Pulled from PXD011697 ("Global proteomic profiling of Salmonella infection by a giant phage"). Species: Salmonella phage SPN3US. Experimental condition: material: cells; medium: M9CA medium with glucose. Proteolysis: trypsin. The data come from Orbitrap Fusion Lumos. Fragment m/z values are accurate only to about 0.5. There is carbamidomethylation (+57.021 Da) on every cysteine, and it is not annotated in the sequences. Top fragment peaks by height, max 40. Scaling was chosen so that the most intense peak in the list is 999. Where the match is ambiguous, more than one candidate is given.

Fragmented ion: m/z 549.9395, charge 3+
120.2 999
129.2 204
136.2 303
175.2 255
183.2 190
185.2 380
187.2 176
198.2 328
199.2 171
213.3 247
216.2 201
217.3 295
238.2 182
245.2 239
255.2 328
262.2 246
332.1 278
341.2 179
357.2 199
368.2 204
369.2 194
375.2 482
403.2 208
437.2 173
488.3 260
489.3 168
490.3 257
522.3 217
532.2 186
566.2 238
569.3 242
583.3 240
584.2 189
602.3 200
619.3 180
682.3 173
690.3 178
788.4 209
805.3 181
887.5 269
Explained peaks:
y1 +R	175.2
y4 +TVD	490.3
y5 +E	619.3
y6 +A	690.3
y7 +D	805.3
y7^2	403.2
y7-17	788.4
a2	129.2
b6 or y5-17	602.3
Top hit: VGACTLVAADAETVDR
Estimated probability: 0.90
Elemental formula: C67H114N20O26S
Calculated monoisotopic mass: 1646.7934 Da
Matched intensity: 19%
Backbone bonds with an ion: 5 of 15
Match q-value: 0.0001
Precursor neutral mass: 1646.797 Da
Stretches of unproven order: V1-A9, T13-D15